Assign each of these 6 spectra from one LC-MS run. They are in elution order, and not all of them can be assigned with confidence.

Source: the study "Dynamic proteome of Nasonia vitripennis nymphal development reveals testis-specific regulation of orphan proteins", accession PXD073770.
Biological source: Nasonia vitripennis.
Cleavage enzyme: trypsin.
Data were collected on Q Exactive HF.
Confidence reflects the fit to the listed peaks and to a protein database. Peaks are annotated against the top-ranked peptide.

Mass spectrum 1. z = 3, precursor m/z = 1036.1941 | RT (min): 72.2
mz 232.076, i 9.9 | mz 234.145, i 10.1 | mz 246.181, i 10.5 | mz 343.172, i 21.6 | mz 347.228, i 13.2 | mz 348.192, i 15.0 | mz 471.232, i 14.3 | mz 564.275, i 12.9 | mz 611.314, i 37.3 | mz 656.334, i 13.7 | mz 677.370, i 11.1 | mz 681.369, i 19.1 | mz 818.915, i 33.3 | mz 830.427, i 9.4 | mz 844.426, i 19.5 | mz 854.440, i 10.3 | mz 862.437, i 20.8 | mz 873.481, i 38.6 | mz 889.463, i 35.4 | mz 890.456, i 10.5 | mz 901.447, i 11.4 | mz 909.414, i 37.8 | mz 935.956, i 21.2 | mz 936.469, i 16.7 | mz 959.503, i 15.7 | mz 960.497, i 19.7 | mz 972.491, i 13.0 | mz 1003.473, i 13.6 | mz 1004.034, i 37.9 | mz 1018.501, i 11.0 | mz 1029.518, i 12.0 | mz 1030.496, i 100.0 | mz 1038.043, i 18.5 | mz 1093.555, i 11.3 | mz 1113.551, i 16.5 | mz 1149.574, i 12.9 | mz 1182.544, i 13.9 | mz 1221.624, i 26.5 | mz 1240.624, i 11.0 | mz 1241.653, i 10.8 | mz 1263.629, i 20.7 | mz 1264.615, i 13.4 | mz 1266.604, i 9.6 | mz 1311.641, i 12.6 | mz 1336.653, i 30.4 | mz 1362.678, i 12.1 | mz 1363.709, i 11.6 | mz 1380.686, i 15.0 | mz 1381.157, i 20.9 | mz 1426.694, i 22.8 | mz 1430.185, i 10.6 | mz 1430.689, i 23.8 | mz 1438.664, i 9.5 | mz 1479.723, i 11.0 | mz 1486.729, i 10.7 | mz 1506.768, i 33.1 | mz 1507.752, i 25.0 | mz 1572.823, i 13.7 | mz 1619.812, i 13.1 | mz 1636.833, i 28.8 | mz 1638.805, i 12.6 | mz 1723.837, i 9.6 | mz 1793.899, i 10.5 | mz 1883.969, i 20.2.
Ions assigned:
246.181 → y_2
343.172 → b_3
471.232 → b_5
564.275 → b_11++
611.314 → y_11++
656.334 → b_13++
681.369 → b_7
844.426 → b_8
901.447 → b_9
1029.518 → precursor-H2O+++
1030.496 → b_10
1038.043 → y_20++
1093.555 → y_9
1221.624 → y_11
1240.624 → b_12
1336.653 → y_12
1380.686 → b_27++
1430.185 → b_28++
1430.689 → y_28-NH3++
1479.723 → b_29++
1506.768 → y_14
1619.812 → y_15
1638.805 → b_17-NH3
1793.899 → y_17
1883.969 → b_19
Plausible peptides:
  RADGAPIYGEPLASSLGIDGAEQYGRDVVK via the M+2 peak: high
Molecular formula: C135H214N38O46
Matched intensity: 43%
Source protein: dihydropyrimidinase (A0A7M7H885)
Protein positions: 271-300
Protein's organism: Nasonia vitripennis
Neutral mass: 3105.560 Da (M+2 peak)

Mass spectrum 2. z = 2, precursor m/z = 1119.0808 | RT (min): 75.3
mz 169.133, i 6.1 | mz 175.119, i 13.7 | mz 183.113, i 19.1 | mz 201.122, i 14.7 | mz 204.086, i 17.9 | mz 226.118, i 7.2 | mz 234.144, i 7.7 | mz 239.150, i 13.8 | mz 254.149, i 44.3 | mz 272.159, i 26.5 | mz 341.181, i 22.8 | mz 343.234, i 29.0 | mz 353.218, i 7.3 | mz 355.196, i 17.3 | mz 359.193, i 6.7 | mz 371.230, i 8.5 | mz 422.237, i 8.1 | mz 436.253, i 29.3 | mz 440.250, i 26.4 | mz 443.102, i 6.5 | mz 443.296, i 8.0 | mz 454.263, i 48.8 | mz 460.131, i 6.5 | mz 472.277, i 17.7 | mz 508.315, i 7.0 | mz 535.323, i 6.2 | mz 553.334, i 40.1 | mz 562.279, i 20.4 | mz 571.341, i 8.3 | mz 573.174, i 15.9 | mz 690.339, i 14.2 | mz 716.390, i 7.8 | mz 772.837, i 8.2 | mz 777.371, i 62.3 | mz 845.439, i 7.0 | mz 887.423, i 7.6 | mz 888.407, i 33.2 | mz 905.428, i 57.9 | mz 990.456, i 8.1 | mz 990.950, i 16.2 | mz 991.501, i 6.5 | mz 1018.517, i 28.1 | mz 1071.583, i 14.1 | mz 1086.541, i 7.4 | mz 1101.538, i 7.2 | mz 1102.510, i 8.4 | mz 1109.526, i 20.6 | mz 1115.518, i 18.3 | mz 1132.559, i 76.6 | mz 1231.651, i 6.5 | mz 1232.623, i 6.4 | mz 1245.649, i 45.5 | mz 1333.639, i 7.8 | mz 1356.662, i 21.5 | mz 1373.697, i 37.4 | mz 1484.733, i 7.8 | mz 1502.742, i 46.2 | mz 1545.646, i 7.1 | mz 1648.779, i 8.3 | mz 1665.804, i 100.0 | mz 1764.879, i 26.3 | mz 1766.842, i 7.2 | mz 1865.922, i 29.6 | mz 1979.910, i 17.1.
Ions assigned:
183.113 → b_2-H2O
201.122 → b_2
254.149 → b_3-H2O
272.159 → b_3
343.234 → a_4
353.218 → b_4-H2O
359.193 → internal SAVT
371.230 → b_4
454.263 → b_5-H2O
472.277 → b_5
553.334 → b_6-H2O
562.279 → y_5
571.341 → b_6
690.339 → y_6
716.390 → b_7-H2O
777.371 → y_7
845.439 → b_8-H2O
887.423 → y_8-H2O
888.407 → y_8-NH3
905.428 → y_8
991.501 → b_9
1018.517 → y_9
1115.518 → y_10-NH3
1132.559 → y_10
1245.649 → y_11
1356.662 → y_12-NH3
1373.697 → y_12
1484.733 → y_13-H2O
1502.742 → y_13
1648.779 → y_14-NH3
1665.804 → y_14
1764.879 → y_15
1865.922 → y_16
Plausible peptides:
  LSAVTVYEQLNIQSQNDSVK via the M+1 peak: high
Molecular formula: C96H158N26O35
Matched intensity: 72%
Source protein: leucine--tRNA ligase (A0A7M7Q8K4)
Protein positions: 442-461
Protein's organism: Nasonia vitripennis
Neutral mass: 2236.147 Da (M+1 peak)

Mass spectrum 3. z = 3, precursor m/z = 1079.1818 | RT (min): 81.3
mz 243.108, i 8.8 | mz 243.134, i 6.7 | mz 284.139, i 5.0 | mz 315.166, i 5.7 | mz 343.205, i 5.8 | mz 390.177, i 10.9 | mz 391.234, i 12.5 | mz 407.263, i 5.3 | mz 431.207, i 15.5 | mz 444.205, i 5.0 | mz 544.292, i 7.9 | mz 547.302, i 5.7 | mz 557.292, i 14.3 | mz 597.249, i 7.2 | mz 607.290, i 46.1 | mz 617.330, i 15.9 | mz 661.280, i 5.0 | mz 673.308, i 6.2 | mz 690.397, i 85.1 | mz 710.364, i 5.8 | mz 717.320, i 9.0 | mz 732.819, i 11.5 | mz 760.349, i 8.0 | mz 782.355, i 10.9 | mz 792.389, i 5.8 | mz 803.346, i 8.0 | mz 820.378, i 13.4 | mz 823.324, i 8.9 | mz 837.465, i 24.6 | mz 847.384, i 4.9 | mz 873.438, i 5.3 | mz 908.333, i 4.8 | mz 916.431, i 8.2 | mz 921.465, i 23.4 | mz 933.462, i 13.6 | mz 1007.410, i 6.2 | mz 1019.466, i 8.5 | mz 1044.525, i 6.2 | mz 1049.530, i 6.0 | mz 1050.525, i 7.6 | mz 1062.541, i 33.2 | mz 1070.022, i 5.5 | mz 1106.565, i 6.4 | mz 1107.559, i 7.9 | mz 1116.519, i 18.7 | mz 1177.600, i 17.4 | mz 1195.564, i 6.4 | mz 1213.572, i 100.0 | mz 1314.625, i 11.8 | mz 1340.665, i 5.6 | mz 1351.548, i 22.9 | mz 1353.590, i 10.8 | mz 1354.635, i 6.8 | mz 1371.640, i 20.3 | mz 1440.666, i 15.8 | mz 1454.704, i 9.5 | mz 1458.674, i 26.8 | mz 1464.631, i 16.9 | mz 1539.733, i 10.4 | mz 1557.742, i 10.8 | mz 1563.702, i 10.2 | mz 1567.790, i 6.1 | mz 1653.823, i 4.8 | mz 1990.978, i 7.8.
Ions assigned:
243.134 → b_2
315.166 → internal TNV
391.234 → y_3
444.205 → internal ETNV
557.292 → b_5
597.249 → internal PPGSEE
607.290 → y_11++
617.330 → y_5
661.280 → internal PDYDGI
717.320 → b_6
1019.466 → y_9
1116.519 → y_10
1195.564 → y_11-H2O
1213.572 → y_11
1314.625 → y_12
1351.548 → b_12
1371.640 → y_13
1440.666 → y_14-H2O
1458.674 → y_14
1464.631 → b_13
1539.733 → y_15-H2O
1557.742 → y_15
1563.702 → b_14
Plausible peptides:
  IETNVC(+57.02)SPDYDGIVLVSGTPPGSEEPEPFK via the M+2 peak: high
Molecular formula: C142H217N33O51S
Matched intensity: 47%
Neutral mass: 3234.524 Da (M+2 peak)

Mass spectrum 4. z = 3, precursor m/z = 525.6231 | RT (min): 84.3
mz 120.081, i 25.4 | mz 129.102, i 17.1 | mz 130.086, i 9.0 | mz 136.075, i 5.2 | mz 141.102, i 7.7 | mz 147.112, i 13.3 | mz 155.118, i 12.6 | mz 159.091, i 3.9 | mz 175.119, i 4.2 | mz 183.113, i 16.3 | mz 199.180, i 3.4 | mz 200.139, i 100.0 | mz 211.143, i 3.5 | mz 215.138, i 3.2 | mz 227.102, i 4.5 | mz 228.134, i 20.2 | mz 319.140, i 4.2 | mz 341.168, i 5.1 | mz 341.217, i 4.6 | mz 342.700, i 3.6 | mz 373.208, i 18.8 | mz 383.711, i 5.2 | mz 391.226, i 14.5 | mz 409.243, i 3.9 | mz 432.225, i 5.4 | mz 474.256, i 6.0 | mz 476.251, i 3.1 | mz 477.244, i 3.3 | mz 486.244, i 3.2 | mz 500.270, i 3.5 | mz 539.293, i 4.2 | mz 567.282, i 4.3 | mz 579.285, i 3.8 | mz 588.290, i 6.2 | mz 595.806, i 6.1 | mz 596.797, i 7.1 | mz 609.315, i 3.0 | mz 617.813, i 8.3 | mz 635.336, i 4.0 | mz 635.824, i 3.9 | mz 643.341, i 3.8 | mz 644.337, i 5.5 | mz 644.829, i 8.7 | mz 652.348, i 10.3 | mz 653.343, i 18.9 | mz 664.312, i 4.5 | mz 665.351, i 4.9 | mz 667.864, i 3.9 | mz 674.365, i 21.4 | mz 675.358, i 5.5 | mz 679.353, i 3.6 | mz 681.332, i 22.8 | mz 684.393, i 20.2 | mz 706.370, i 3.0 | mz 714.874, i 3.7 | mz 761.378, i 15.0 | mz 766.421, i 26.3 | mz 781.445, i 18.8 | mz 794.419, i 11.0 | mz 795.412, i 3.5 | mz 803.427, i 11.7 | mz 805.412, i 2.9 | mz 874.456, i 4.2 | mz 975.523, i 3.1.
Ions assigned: -
Plausible peptides: none found
Neutral mass: 1573.847 Da

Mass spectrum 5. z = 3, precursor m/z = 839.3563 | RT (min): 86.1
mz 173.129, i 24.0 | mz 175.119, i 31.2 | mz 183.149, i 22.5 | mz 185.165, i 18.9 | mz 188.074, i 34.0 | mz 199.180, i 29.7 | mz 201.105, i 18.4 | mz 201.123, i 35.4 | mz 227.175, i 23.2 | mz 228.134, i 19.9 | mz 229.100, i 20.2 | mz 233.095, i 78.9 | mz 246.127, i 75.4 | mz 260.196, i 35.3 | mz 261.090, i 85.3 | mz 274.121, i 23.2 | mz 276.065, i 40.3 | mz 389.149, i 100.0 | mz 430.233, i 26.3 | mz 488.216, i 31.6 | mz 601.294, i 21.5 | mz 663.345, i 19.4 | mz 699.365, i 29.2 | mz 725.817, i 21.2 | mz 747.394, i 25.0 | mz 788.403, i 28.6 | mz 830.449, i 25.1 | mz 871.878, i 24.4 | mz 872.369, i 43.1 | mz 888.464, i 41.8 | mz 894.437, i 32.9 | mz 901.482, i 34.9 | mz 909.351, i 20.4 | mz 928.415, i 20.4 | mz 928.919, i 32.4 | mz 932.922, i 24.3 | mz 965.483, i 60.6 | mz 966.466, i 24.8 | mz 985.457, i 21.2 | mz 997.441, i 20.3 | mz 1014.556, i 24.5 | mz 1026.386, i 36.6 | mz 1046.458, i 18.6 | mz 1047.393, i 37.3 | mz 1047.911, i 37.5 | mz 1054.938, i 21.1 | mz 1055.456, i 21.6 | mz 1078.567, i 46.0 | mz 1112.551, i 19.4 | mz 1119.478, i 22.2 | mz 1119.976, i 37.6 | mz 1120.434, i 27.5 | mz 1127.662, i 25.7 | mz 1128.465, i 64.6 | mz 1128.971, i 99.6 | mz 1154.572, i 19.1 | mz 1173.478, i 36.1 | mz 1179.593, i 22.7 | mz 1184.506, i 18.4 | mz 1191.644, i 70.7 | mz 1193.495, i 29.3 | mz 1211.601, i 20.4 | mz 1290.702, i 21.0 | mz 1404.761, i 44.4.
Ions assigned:
233.095 → a_2
260.196 → y_2
261.090 → b_2
699.365 → y_5
725.817 → y_12++
932.922 → y_16++
997.441 → y_17++
1046.458 → y_18-NH3++
1054.938 → y_18++
1112.551 → y_9
1119.478 → y_19-H2O++
1119.976 → y_19-NH3++
1128.465 → y_19++
1128.971 → y_19++ M+1
1184.506 → y_20-NH3++
Plausible peptides:
  MEFDESVLDQGDENGIFEYIK with a calcium ion in place of two protons (+37.947 Da) (unlocalised): low
Neutral mass: 2515.047 Da

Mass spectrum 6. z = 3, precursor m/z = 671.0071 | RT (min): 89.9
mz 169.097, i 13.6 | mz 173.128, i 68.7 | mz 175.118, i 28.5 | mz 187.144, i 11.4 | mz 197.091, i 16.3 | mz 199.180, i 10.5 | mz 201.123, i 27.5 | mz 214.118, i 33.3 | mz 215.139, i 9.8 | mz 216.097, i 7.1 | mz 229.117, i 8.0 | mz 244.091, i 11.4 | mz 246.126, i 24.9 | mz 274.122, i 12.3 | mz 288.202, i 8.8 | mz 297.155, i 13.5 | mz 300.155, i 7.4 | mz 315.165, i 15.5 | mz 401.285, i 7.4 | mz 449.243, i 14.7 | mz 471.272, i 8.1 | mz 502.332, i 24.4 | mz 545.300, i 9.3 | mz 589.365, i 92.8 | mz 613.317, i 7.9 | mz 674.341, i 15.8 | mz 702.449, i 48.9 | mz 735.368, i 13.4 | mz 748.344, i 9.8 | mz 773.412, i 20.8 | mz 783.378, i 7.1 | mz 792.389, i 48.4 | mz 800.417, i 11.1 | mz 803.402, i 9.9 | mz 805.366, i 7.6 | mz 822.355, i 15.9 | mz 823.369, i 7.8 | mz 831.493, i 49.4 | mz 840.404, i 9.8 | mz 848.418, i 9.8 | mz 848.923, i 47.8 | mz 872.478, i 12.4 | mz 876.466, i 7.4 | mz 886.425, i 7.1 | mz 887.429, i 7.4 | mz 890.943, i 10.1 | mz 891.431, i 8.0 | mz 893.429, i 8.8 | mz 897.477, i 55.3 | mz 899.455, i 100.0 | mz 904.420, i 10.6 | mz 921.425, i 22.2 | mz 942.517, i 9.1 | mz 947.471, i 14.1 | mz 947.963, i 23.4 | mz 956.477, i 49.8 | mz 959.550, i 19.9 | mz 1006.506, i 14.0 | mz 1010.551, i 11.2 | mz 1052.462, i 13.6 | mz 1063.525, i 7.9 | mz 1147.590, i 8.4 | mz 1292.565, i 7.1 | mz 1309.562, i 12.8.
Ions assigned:
173.128 → internal IS-CO
175.118 → y_1
187.144 → internal TL-CO
197.091 → b_2-NH3
201.123 → internal IS
214.118 → b_2
215.139 → internal TL
216.097 → internal NT
229.117 → internal EV
288.202 → y_2
297.155 → b_3-H2O
315.165 → b_3
401.285 → y_3
471.272 → y_8-H2O++
502.332 → y_4
589.365 → y_5
702.449 → y_6
735.368 → y_12++
783.378 → y_13-H2O++
792.389 → y_13++
822.355 → b_7
831.493 → y_7
840.404 → y_14-NH3++
848.923 → y_14++
890.943 → y_15-NH3++
893.429 → a_8
899.455 → y_15++
921.425 → b_8
942.517 → y_8-NH3
947.471 → y_16-H2O++
947.963 → y_16-NH3++
956.477 → y_16++
959.550 → y_8
1052.462 → b_9
1309.562 → b_11
Plausible peptides:
  VNTLNEEVMQEISTILR with a sodium ion in place of a proton (+21.982 Da); the site is not settled: fairly high
Source protein: Trifunctional enzyme subunit alpha, mitochondrial (A0A7M7GF85)
Protein positions: 62-78
Protein's organism: Nasonia vitripennis
Neutral mass: 2009.999 Da